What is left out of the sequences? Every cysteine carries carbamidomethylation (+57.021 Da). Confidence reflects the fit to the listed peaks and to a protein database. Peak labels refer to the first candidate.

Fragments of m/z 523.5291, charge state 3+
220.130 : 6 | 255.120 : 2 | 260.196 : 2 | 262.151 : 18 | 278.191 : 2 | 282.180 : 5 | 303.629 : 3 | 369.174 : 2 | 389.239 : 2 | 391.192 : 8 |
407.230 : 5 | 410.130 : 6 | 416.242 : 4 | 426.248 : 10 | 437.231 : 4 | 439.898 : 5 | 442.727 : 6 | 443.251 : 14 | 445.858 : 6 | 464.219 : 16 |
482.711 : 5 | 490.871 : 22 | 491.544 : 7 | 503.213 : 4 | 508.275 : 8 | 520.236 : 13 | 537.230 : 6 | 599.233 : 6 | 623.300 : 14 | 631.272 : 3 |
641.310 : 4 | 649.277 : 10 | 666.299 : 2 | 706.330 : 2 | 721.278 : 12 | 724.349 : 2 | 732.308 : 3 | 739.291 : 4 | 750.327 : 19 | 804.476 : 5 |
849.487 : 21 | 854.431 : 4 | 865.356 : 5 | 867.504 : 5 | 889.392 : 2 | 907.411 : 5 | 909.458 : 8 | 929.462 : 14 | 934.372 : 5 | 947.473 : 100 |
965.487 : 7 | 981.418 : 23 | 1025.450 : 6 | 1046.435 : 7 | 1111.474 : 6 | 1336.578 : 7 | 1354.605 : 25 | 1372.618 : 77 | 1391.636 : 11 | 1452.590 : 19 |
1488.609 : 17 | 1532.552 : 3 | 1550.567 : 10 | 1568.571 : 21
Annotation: y2 at 262.151, y3 at 391.192, y4 at 520.236, y5 at 649.277, y6 at 750.327, y7 at 865.356, b4 at 537.230, b6++ at 410.130, y4-NH3 at 503.213, y5-H2O at 631.272, y8-H3PO4 at 934.372, b4-H3PO4++ at 220.130, b5-H3PO4++ at 303.629, b6-H3PO4 at 721.278, precursor-H3PO4+++ at 490.871, precursor at 1568.571
Peptide call: GRRS(ph)S(ph)DTEEESR
Probability correct: 99%
Mods: phosphorylation on S4 and phosphorylation on S5; Molecular formula: C52H91N21O31P2; Explained intensity: 24%; Backbone bonds with an ion: 7 of 11; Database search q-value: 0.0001; Taxon: Homo sapiens; Neutral mass: 1567.565 Da; Residues whose order the peaks leave open: G1-S4, S11-R12

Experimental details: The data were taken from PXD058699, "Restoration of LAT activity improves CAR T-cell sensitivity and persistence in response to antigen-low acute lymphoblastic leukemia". Taxonomy: Homo sapiens. Peptides were produced with trypsin as the protease. Note that the instrument was Q Exactive HF-X. Where isotope peaks gave a fragment's charge, it was converted to its singly charged m/z.